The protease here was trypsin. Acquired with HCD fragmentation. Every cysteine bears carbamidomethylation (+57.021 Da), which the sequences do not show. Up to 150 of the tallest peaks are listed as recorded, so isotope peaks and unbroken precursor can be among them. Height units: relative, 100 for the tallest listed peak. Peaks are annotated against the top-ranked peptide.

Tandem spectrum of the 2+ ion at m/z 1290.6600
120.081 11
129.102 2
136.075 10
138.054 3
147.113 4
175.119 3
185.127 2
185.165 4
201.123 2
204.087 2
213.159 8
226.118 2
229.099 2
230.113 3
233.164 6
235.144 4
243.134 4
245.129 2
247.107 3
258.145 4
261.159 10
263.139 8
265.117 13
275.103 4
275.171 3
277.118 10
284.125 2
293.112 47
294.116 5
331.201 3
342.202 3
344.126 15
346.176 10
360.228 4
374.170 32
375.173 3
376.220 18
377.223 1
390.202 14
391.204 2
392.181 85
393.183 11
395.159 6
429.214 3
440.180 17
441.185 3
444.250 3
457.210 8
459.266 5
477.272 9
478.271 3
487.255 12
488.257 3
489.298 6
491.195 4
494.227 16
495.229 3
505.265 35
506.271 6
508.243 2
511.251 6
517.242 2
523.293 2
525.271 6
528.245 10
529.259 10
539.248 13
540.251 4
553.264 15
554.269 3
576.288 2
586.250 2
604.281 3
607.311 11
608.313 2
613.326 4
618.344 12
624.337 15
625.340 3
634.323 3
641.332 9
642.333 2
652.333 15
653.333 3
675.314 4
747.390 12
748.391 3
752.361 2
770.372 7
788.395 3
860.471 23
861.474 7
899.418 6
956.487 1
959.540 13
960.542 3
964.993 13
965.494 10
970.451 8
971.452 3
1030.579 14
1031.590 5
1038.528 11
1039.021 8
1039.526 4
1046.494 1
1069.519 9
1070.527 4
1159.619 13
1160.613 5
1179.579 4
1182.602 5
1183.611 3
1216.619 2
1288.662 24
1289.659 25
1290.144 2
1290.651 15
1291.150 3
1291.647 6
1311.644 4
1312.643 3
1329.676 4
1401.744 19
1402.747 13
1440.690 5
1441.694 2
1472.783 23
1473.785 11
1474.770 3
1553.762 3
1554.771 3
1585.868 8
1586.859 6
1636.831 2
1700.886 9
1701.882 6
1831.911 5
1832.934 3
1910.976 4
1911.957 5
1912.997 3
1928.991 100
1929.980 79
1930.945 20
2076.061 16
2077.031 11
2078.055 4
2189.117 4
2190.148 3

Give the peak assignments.
147.113 y1 | 275.171 y2 | 376.220 y3 | 489.298 y4 | 618.344 y5 | 747.390 y6 | 860.471 y7 | 959.540 y8 | 1030.579 y9 | 1159.619 y10 | 1288.662 y11 | 1401.744 y12 | 1472.783 y13 | 1585.868 y14 | 1700.886 y15 | 1928.991 y17 | 964.993 y17++ | 2076.061 y18 | 1038.528 y18++ | 293.112 b2 | 392.181 b3 | 505.265 b4 | 652.333 b5 | 1179.579 b10 | 129.102 y1-H2O | 258.145 y2-NH3 | 1910.976 y17-H2O | 956.487 y17-NH3++ | 275.103 b2-H2O | 374.170 b3-H2O | 487.255 b4-H2O | 634.323 b5-H2O | 265.117 a2 | 477.272 a4 | 624.337 a5 | 185.127 int LA | 185.165 int VL-CO | 213.159 int VL | 229.099 int PM | 230.113 int TQ | 233.164 int LF-CO | 235.144 int YV-CO | 243.134 int LE | 245.129 int FP | 261.159 int LF | 263.139 int YV | 342.202 int VLE | 344.126 int PMD | 360.228 int VLF | 457.210 int PMDL | 491.195 int FPMD | 523.293 int YVLF | 528.245 int PMDLA | 641.332 int PMDLAL | 120.081 imm(F) | 136.075 imm(Y) | 294.116 b2 isotope | 375.173 b3-H2O isotope | 377.223 y3 isotope | 393.183 b3 isotope | 478.271 a4 isotope | 488.257 b4-H2O isotope | 506.271 b4 isotope | 625.340 a5 isotope | 642.333 int PMDLAL isotope | 653.333 b5 isotope | 748.391 y6 isotope | 861.474 y7 isotope | 960.542 y8 isotope | 965.494 y17++ isotope | 1031.590 y9 isotope | 1039.021 y18++ isotope | 1039.526 y18++ 2nd isotope | 1160.613 y10 isotope | 1289.659 y11 isotope | 1402.747 y12 isotope | 1473.785 y13 isotope | 1586.859 y14 isotope | 1701.882 y15 isotope | 1929.980 y17 isotope

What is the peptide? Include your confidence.
1) EYVLFPMDLALEEAVLEELTQK (confidence 99%)